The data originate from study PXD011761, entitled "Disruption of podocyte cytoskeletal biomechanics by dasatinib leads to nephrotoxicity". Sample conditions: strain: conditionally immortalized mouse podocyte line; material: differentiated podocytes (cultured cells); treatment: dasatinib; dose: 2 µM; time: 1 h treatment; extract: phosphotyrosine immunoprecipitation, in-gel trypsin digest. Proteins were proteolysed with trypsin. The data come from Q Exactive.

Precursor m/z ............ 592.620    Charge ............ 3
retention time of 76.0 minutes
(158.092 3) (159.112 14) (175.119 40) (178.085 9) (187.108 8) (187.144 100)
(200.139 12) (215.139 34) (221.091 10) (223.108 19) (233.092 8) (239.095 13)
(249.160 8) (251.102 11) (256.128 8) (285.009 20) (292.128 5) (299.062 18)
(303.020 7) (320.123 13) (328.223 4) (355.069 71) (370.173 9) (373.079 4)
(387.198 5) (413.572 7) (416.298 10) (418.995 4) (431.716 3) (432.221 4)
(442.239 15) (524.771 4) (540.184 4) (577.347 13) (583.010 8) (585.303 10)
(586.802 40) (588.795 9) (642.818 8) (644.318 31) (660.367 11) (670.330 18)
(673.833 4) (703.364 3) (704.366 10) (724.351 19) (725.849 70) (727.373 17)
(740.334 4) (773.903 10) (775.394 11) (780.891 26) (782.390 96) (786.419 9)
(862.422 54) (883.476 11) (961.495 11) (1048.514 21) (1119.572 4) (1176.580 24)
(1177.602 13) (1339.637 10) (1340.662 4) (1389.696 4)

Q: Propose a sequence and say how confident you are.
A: YSSVYGASVSDEDLKR
How sure: near certain

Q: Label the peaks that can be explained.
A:
mz,ion
158.09,y1-NH3+
175.12,y1+
200.14,y3-NH3++
223.11,a2+
233.09,b2-H2O+
251.10,b2+
292.13,YGA internal
320.12,b3-H2O+
416.30,y3+
431.72,y7++
524.77,y9++
588.80,y11++
660.37,y5+
670.33,y12++
775.39,y6+
862.42,y7+
961.50,y8+
1048.51,y9+
1119.57,y10+
1176.58,y11+
1339.64,y12+

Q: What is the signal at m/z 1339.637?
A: That's y12+ at m/z 1339.637, in other words the last 12 residues (YGASVSDEDLKR), charge 1+.